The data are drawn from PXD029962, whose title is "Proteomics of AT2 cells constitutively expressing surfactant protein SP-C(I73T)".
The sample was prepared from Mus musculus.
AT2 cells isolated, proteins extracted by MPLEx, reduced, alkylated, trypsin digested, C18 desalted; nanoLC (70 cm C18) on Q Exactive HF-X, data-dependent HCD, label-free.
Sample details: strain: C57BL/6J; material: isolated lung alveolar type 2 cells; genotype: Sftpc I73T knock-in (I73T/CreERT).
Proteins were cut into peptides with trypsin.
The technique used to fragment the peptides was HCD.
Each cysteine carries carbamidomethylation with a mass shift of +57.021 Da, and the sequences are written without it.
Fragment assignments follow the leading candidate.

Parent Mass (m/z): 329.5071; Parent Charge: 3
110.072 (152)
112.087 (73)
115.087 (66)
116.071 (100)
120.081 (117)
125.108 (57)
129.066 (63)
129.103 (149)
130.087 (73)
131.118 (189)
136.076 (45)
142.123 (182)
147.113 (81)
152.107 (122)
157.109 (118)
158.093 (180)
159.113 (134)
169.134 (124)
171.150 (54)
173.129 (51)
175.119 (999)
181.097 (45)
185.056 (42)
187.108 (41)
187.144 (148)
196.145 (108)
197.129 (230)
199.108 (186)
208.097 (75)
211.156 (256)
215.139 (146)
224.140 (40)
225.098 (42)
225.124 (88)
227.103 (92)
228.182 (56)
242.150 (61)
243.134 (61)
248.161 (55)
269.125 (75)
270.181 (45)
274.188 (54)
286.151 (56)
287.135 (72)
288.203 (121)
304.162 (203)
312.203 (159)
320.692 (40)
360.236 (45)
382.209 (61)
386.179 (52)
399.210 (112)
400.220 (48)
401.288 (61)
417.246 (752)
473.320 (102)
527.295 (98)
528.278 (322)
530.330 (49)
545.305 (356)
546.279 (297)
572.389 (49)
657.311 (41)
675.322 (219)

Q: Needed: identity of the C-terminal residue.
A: R, that is, arginine.

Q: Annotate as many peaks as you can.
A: 175.12 is y1, 399.21 is y3, 546.28 is y4, 215.14 is b2, 157.11 is y1-H2O, 158.09 is y1-NH3, 197.13 is b2-H2O, 187.14 is a2, 110.07 is Imm-H, 112.09 is Imm-R-NH3, 120.08 is Imm-F

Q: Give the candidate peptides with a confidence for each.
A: LTPEFSHR
Estimated confidence: confident, 99%

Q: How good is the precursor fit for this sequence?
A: The calculated m/z is 329.5067, so the error is +1.4 ppm.

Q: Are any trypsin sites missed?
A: It has none.